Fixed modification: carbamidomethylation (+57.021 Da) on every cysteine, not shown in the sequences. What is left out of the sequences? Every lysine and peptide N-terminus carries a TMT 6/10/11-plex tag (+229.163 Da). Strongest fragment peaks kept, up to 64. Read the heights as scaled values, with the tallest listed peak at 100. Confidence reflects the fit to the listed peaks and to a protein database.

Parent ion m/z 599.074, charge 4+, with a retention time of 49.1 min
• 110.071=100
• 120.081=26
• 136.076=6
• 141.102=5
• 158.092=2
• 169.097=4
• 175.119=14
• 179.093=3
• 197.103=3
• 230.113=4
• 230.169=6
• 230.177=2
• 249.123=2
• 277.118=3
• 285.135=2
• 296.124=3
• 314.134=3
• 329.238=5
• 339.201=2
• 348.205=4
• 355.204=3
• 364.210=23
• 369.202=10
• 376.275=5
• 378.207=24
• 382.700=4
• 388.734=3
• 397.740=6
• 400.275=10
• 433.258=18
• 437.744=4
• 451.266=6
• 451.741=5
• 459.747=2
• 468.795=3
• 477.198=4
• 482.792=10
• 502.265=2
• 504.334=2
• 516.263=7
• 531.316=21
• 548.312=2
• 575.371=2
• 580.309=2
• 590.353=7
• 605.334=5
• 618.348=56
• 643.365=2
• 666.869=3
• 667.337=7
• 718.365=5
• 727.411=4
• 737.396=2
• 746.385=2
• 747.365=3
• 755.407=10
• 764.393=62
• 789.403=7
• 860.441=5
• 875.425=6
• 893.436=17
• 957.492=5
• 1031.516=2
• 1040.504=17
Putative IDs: {"GGLHTVAVMNVGAPAAGMNAAVR": "98%"}
PTMs: only the fixed ones
Elemental formula: C99[13C]4H174N31[15N]O29S2
Theoretical neutral mass: 2392.2670 Da
Matched intensity: 32%
Backbone bonds with an ion: 11 of 22
Protein: ATP-dependent 6-phosphofructokinase, muscle type (Pfkm, P47857)
Location: 398-420
Observed mass: 2392.267 Da
Assignments:
110.071  immonium H
158.092  y1-NH3
175.119  y1
230.169  whole tag
339.201  b5-H2O^2
348.205  b5^2
388.734  b6-H2O^2
397.740  b6^2
433.258  b7^2
482.792  b8^2
548.312  b9^2
605.334  b10^2
718.365  y7
789.403  y8
860.441  y9
957.492  y10
Further peaks fit a co-eluting peptide: VAMSHFEPSEYIR/3 at m/z 598.97, with b2 400.275, y3 451.266, b3 531.316, y4 580.309, b4 618.348, y5 667.337, b5 755.407, y6 764.393, y7 893.436, b7 1031.516, y8 1040.504

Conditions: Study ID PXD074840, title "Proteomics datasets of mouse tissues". The sample was prepared from Mus musculus. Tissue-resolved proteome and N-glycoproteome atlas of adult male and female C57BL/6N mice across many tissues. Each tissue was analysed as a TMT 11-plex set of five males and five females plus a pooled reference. Recorded for this sample: strain: C57BL/6N; sex: male and female mixed in TMT set. The proteins underwent trypsin digestion. How were the spectra acquired? On Orbitrap Exploris 240, using HCD.